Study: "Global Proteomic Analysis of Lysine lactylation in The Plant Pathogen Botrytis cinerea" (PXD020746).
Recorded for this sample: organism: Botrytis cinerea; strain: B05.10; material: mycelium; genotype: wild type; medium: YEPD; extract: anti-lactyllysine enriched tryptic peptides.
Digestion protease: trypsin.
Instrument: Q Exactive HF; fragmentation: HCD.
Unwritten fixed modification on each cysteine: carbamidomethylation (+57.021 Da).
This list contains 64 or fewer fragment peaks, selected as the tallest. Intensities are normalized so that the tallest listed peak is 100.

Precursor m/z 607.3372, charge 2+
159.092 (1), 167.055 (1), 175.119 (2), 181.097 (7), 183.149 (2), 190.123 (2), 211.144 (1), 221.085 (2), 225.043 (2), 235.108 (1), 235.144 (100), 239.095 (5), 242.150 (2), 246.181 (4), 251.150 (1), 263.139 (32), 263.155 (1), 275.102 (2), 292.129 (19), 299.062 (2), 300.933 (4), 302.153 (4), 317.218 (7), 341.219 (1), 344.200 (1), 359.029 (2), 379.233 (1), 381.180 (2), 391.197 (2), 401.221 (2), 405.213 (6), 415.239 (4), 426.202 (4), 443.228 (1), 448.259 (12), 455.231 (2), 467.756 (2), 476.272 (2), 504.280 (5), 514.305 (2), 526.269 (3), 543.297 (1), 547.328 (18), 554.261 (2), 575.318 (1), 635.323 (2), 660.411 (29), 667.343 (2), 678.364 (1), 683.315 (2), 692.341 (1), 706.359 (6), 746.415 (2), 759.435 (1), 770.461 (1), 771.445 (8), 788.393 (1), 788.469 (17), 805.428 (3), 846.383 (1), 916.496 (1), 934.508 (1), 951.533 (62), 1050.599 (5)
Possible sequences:
1. YVYQIVMAVK: 99%
PTMs: none
Precursor error: +1.8 ppm
Share of listed intensity explained: 83%
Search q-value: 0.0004
Neutral mass: 1212.660 Da
Assigned peaks:
* 235.14 = a2
* 242.15 = internal QI
* 246.18 = y2
* 263.14 = b2
* 292.13 = internal YQ
* 302.15 = internal VMA
* 317.22 = y3
* 341.22 = internal QIV
* 344.20 = internal IVM
* 391.20 = internal VYQ
* 401.22 = internal VMAV
* 405.21 = internal YQI
* 415.24 = internal IVMA
* 426.20 = b3
* 448.26 = y4
* 467.76 = y8-NH3 2+
* 476.27 = y8 2+
* 504.28 = internal VYQI
* 526.27 = a4
* 547.33 = y5
* 554.26 = b4
* 660.41 = y6
* 667.34 = b5
* 771.45 = y7-NH3
* 788.47 = y7
* 934.51 = y8-NH3
* 951.53 = y8
* 1050.60 = y9